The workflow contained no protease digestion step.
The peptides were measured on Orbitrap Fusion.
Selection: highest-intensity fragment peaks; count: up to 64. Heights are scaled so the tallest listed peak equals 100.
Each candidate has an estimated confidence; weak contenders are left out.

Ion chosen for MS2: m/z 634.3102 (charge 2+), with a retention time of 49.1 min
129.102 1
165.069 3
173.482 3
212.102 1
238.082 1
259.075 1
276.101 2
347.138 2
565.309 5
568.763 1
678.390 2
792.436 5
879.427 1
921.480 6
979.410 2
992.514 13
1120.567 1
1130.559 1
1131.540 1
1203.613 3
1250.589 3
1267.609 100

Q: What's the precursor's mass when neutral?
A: Neutral mass: 1266.606 Da; formula: (m/z − 1.00728) × 2.

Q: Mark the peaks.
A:
ion	m/z
b2-CH4SO	212.102
b2-NH3	259.075
b2	276.101
b3	347.138
y4	565.309
b9^2+	568.763
y5	678.390
y6	792.436
y7	921.480
y8	992.514
y9	1120.567
p	1267.609

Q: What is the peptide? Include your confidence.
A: M(ox)QAENIYNRL
Chance of being right: 0.99

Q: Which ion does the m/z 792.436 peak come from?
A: That peak, m/z 792.436, is y6: the last 6 residues (NIYNRL), charge 1+.

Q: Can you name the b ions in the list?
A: b2, b3 and b9.

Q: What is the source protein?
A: Cytoplasmic dynein 1 heavy chain 1 (DYNC1H1, Q14204), residues 1063 to 1072.

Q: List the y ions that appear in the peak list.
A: y4, y5, y6, y7, y8 and y9.